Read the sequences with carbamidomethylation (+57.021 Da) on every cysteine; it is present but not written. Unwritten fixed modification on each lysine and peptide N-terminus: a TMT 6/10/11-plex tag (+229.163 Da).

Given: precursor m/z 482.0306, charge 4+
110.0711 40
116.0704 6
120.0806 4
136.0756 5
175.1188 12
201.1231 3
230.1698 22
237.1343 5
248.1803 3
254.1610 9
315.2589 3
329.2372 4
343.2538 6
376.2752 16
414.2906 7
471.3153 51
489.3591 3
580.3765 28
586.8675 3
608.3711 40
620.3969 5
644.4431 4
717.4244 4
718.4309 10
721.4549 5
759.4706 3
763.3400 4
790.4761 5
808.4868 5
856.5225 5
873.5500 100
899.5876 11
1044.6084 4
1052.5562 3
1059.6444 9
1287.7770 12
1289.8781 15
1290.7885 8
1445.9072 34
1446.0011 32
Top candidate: LAGHLSEDPRFPK 99%
Modified residues: only the fixed ones
Intensity explained: 65%
Protein: Sulfhydryl oxidase 2 (QSOX2, Q6ZRP7)
Protein positions: 515-527
Measured neutral mass: 1924.093 Da
Residues the ladder does not order: E7-D8, P9-R10, F11-P12
Ions assigned: 376.2752 is y1, 620.3969 is y3, 873.5500 is y5, 343.2538 is b1, 414.2906 is b2, 471.3153 is b3, 608.3711 is b4, 721.4549 is b5, 808.4868 is b6, 1052.5562 is b8, 759.4706 is y4-NH3, 856.5225 is y5-NH3, 790.4761 is b6-H2O, 315.2589 is a1, 580.3765 is a4, 201.1231 is internal LS, 254.1610 is internal PR, 110.0711 is immonium H, 120.0806 is immonium F, 230.1698 is tag ion

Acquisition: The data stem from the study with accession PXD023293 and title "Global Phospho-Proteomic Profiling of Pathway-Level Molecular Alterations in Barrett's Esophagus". The sample is from Homo sapiens. The sample: material: esophageal biopsy; multiplexed: Barrett's esophagus, paired adjacent normal and non-Barrett's control biopsies. Peptides were generated by digestion with trypsin. MS/MS acquired on Q Exactive HF-X. Multiply charged fragments may be listed at their singly charged m/z, since the data were charge-deconvoluted.